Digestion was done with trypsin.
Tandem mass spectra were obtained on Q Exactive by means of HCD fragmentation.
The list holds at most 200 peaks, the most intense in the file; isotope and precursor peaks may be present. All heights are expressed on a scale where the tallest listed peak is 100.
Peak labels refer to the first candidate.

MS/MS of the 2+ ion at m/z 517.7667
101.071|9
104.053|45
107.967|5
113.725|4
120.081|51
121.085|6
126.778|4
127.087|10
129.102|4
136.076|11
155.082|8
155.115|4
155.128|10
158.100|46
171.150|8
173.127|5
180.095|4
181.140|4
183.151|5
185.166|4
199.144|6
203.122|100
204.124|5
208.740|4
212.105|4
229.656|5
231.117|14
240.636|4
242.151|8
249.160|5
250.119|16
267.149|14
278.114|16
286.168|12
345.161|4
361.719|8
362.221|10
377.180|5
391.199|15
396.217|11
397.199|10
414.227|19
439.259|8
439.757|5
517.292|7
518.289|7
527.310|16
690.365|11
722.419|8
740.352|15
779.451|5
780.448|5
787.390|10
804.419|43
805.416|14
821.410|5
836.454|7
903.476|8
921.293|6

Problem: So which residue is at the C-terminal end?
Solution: Residue: lysine (K).

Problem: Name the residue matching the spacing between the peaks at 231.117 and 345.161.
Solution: Between the peaks lies a gap of 114.044, matching asparagine (N), for which the residue mass is 114.043.

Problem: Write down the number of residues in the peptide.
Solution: 8 residues.

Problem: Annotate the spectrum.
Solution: 155.128 y1 | 286.168 y2 | 414.227 y3 | 527.310 y4 | 690.365 y5 | 804.419 y6 | 903.476 y7 | 231.117 b2 | 345.161 b3 | 396.217 y3-H2O | 397.199 y3-NH3 | 787.390 y6-NH3 | 203.122 a2 | 242.151 int. IQ | 250.119 int. NY-CO | 278.114 int. NY | 377.180 int. VNY | 391.199 int. NYI | 101.071 immonium Q | 104.053 immonium M | 136.076 immonium Y | 204.124 a2 iso1 | 805.416 y6 iso1

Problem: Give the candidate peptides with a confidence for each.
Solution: MVNYIQMK[+8.0142]
How sure: high, 99%
Competing matches: -

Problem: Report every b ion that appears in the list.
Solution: b2 and b3.